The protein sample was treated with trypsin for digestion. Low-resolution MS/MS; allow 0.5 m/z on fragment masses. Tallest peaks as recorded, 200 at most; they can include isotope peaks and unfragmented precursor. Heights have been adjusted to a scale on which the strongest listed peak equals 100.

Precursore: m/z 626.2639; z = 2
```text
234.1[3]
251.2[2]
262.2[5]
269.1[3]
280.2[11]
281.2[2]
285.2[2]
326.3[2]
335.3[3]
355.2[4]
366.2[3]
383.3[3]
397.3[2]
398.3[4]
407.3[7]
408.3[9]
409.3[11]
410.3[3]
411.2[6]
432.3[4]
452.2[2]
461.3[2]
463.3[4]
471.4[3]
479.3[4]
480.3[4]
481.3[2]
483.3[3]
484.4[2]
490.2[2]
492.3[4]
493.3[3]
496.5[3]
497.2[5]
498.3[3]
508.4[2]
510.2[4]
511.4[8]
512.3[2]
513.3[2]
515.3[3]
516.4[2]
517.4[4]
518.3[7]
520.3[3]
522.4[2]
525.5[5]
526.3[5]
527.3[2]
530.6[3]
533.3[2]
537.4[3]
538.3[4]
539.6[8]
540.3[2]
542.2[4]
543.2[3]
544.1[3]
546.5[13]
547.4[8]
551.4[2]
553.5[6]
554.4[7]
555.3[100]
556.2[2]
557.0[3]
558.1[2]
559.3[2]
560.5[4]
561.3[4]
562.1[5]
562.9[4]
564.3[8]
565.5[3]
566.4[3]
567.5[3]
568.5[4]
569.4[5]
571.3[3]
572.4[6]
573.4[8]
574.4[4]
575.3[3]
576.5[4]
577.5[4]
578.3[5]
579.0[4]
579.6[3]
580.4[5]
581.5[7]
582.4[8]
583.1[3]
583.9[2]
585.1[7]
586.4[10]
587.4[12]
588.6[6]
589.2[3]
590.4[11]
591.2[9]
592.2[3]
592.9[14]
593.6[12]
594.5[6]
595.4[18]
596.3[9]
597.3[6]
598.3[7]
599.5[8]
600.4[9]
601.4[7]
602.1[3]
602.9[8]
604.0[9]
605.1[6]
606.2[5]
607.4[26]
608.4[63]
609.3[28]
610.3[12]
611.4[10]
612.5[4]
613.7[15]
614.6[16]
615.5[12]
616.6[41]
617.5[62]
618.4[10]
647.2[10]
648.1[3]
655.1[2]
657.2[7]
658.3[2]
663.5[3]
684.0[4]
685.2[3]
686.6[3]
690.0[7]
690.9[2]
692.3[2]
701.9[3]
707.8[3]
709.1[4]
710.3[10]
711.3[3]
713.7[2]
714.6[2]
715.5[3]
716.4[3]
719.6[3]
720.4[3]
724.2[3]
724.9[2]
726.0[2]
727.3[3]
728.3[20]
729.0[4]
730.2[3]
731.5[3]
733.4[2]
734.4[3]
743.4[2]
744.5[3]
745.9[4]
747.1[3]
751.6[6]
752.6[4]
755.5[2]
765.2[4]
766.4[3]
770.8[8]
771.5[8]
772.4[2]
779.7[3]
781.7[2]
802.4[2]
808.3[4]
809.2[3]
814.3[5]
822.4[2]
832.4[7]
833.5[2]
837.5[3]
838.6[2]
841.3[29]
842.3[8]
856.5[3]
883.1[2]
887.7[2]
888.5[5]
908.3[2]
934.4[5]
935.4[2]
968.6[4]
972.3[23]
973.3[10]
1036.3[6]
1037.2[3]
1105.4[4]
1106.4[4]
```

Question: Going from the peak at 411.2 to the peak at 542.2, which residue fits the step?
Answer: For a gap of 131.0, the match is methionine (M), with residue mass 131.0.

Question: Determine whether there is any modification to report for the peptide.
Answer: No.

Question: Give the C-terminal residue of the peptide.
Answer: Lysine, K.

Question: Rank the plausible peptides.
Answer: AAHMMDNYGNK
Chance of being right: 0.99
Close rivals: nothing close

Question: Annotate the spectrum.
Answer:
* 280.2 = b3
* 411.2 = b4
* 542.2 = b5
* 555.3 = y9++
* 595.4 = y5
* 596.3 = y5 isotope
* 617.5 = prec-H2O++
* 657.2 = b6
* 658.3 = b6 isotope
* 710.3 = y6
* 711.3 = y6 isotope
* 841.3 = y7
* 842.3 = y7 isotope
* 934.4 = b8
* 935.4 = b8 isotope
* 972.3 = y8
* 1105.4 = b10